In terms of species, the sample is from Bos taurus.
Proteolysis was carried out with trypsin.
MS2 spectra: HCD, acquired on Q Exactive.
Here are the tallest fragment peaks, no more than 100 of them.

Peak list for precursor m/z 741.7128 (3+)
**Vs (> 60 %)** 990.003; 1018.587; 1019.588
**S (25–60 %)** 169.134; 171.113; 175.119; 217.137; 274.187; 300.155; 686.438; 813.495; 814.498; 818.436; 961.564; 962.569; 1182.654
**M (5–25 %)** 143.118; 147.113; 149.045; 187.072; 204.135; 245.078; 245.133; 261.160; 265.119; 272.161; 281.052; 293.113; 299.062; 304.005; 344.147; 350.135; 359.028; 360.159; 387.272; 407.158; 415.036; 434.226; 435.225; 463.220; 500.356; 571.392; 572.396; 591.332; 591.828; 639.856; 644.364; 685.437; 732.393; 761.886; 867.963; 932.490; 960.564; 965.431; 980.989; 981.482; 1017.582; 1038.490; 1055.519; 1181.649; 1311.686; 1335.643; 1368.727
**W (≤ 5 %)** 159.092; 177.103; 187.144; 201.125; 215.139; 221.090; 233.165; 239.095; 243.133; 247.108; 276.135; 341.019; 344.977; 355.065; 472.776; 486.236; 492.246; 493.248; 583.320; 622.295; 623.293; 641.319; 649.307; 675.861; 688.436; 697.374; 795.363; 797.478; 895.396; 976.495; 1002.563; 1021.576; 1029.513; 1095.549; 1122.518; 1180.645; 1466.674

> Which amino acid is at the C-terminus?
Lysine, written K.

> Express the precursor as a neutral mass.
A neutral mass of 2222.117 Da follows from (m/z − 1.00728) × 3.

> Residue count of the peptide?
19 amino acid residues.

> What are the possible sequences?
  LMDEVIEDTRYTLPLTEGK (confidence 0.99)

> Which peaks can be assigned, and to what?
147.113 is y1; 204.135 is y2; 217.137 is a2; 245.133 is b2; 344.147 is int DEV; 360.159 is b3; 434.226 is y4; 639.856 is y11^2; 644.364 is y6; 697.374 is y12^2; 761.886 is y13^2; 818.436 is y14^2; 867.963 is y15^2; 932.490 is y16^2; 980.989 is y17-H2O^2; 981.482 is y17-NH3^2; 990.003 is y17^2; 1055.519 is y18^2; 1466.674 is b12
Probable co-eluting peptide: LGEYGFQNALIVR [z=2] - 171.113 is b2; 175.119 is y1; 274.187 is y2; 300.155 is b3; 387.272 is y3; 463.220 is b4; 500.356 is y4; 571.392 is y5; 685.437 is y6; 813.495 is y7; 960.564 is y8; 1017.582 is y9; 1180.645 is y10